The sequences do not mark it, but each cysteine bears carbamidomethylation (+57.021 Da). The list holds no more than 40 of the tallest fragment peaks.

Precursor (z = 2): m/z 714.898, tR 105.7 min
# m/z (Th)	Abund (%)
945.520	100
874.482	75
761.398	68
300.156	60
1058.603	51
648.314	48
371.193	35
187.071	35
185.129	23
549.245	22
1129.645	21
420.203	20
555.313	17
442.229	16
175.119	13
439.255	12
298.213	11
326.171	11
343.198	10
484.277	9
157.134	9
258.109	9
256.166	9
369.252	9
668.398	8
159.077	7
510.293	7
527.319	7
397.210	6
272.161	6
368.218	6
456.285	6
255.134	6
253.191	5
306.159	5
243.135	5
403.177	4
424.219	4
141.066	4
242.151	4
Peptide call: GELALAILVENMR
Certainty: 99%
Molecular formula: C62H109N17O19S
Monoisotopic mass: 1427.7806 Da
Share of listed intensity explained: 88%
Bonds covered: 11 of 12
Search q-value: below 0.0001
Precursor neutral mass: 1427.781 Da
Stretches of unproven order: G1-E2
Ions assigned: {"945.520": "y8", "874.482": "y7", "761.398": "y6", "300.156": "b3", "1058.603": "y9", "648.314": "y5", "371.193": "b4", "187.071": "b2", "185.129": "int. LA", "549.245": "y4", "1129.645": "y10", "420.203": "y3", "555.313": "b6", "175.119": "y1", "298.213": "int. LAL", "343.198": "a4", "484.277": "b5", "157.134": "int. LA-CO", "256.166": "int. ALA", "369.252": "int. LALA", "668.398": "b7", "159.077": "a2", "527.319": "a6", "272.161": "a3", "456.285": "a5", "306.159": "y2", "243.135": "int. EL", "403.177": "y3-NH3"}

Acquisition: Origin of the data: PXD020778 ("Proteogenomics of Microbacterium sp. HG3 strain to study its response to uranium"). The analysed material came from Microbacterium sp. Sample conditions: strain: HG3. Cleavage enzyme: trypsin. MS used: Q Exactive HF.